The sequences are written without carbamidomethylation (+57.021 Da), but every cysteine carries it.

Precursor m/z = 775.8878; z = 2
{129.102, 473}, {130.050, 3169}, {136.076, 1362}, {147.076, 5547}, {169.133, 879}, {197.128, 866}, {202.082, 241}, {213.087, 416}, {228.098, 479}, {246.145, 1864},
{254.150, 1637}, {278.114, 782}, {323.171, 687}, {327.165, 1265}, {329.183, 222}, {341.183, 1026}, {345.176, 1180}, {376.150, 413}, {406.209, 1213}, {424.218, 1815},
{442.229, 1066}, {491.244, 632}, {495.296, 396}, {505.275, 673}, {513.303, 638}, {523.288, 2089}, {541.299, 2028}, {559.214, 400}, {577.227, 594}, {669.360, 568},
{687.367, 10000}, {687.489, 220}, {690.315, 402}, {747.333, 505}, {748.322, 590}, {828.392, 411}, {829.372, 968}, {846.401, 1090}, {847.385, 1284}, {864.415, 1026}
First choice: ETYNSLGVPVGSTVQ
Reliability: 90%
Alternative assignments: -
Mods: none; Formula: C67H107N17O25; Matched intensity: 77%; Cleavages seen: 4 of 14; Peptide ends: one end was not made by the enzyme
Fragment matches: 687.367 = y7, 147.076 = y1, 130.050 = y1-NH3, 541.299 = internal PVGSTV, 246.145 = y2, 254.150 = internal GVP, 136.076 = imm Y, 847.385 = b8-NH3, 345.176 = internal VGST, 846.401 = b8-H2O, 442.229 = internal PVGST, 341.183 = internal PVGS, 864.415 = b8, 169.133 = internal VP-CO, 197.128 = internal VP, 278.114 = internal YN, 491.244 = y5, 577.227 = b5-H2O, 748.322 = b7-NH3, 669.360 = y7-H2O, 747.333 = b7-H2O, 213.087 = b2-H2O, 376.150 = b3-H2O, 690.315 = b6-H2O, 202.082 = internal NS, 329.183 = y3-H2O

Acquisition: Proteolysis: trypsin. Setup: Q Exactive, HCD.